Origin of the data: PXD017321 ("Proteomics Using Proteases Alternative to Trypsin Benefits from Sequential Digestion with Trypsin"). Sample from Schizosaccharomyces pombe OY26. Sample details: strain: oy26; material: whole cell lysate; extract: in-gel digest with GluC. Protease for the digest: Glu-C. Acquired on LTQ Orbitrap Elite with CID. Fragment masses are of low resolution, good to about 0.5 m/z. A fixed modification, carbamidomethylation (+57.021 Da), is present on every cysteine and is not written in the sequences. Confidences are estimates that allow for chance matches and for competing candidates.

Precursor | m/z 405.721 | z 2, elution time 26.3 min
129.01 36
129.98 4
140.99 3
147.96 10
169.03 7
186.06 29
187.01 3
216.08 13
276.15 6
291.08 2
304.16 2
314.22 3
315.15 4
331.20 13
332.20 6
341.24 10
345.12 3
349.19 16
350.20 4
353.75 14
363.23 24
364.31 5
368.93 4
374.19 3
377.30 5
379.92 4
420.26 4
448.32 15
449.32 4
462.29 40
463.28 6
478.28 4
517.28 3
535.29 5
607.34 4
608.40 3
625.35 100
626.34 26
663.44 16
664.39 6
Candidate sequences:
1. GKYVSKE: 0.99
Monoisotopic mass: 809.4283 Da; Matched intensity: 75%; Protein: Phosphoglycerate mutase (gpm1, P36623); Location: 201-207; Organism: Schizosaccharomyces pombe; Observed mass: 809.427 Da; Cleavage: one end was not made by the enzyme
Ions assigned: y1 = 147.96, b2-NH3 = 169.03, b2 = 186.06, y2 = 276.15, b3-H2O = 331.20, y3-H2O = 345.12, b3 = 349.19, b3+i = 350.20, y3 = 363.23, y3+i = 364.31, y6^2 = 377.30, a4 = 420.26, b4 = 448.32, b4+i = 449.32, y4 = 462.29, y4+i = 463.28, b5-H2O = 517.28, b5 = 535.29, y5-H2O = 607.34, y5 = 625.35, y5+i = 626.34, b6 = 663.44, b6+i = 664.39